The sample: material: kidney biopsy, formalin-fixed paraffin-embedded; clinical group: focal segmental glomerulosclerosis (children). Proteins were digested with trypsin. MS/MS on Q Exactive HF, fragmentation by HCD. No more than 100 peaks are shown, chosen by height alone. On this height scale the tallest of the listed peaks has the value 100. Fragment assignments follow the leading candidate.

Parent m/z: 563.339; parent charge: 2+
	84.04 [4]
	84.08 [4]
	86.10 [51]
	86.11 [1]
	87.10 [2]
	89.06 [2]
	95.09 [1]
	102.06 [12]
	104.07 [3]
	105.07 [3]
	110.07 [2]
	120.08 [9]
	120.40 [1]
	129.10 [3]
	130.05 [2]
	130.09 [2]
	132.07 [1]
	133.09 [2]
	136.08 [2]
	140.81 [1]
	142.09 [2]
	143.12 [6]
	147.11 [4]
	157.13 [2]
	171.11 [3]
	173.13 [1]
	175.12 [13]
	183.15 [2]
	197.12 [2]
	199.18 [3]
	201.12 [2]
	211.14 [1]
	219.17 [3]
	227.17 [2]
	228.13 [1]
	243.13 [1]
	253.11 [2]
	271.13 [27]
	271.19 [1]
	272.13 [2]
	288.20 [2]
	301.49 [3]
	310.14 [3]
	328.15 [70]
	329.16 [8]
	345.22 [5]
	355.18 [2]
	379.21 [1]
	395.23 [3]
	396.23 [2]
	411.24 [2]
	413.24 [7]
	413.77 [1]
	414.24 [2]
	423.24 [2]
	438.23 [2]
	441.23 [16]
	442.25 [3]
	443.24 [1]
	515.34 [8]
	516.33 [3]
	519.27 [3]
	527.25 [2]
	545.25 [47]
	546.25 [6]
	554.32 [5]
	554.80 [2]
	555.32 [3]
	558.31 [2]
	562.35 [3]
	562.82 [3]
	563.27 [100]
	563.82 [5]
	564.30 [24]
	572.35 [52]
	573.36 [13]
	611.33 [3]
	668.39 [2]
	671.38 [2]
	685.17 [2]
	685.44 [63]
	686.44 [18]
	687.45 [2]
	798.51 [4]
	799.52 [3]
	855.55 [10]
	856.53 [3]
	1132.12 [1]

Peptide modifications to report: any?
Yes (formylation on the N-terminus).

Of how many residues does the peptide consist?
It contains 11 residues.

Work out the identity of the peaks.
  175.12 y1
  288.20 y2
  345.22 y3
  515.34 y5
  572.35 y6
  685.44 y7
  798.51 y8
  855.55 y9
  142.09 b1
  271.13 b2
  328.15 b3
  441.23 b4
  554.32 b5
  253.11 b2-H2O
  310.14 b3-H2O
  243.13 a2
  413.24 a4
  143.12 GI-CO internal
  171.11 GI internal
  199.18 IL-CO internal
  227.17 IL internal
  228.13 LGG internal
  84.04 imm E-H2O
  86.10 imm L/I
  102.06 imm E
  87.10 imm L/I isotope
  272.13 b2 isotope
  329.16 b3 isotope
  414.24 a4 isotope
  555.32 b5 isotope
  573.36 y6 isotope
  686.44 y7 isotope
  687.45 y7 2nd isotope
  799.52 y8 isotope

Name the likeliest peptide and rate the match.
(fo)-LEGILGGLGLR (85%) or anything else (15%)

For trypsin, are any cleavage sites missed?
No missed cleavages.

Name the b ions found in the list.
b1, b2, b3, b4 and b5.